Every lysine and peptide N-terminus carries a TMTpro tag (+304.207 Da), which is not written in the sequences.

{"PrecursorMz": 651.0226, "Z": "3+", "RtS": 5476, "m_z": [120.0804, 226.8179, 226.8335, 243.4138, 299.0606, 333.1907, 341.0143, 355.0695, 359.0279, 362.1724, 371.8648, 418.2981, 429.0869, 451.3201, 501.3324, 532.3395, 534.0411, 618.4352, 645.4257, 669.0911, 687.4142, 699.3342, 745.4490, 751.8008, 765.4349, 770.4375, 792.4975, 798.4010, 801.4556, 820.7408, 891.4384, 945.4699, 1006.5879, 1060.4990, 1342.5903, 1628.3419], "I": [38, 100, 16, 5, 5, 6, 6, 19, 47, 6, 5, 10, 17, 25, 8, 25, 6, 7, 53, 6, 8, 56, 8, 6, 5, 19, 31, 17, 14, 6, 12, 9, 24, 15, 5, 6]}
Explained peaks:
699.3342,y7
798.4010,y8 +V
945.4699,y9 +F
1060.4990,y10 +D
418.2981,b1 +L
532.3395,b3 +GG
645.4257,b4 +I
792.4975,b5 +F
1006.5879,b7 +VD
362.1724,int. FVD
120.0804,imm(F)
Possible peptides: {"LGGIFVDFVGGAMAHR": "confident"}
Mods: only the fixed ones
Formula: C83[13C]7H140N22[15N]2O22S
Calculated mass: 1950.0470 Da
Precursor mass error: -0.5 ppm
Bonds covered: 8 of 15
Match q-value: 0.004

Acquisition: Proteolysis: trypsin. Recorded on Orbitrap Fusion Lumos.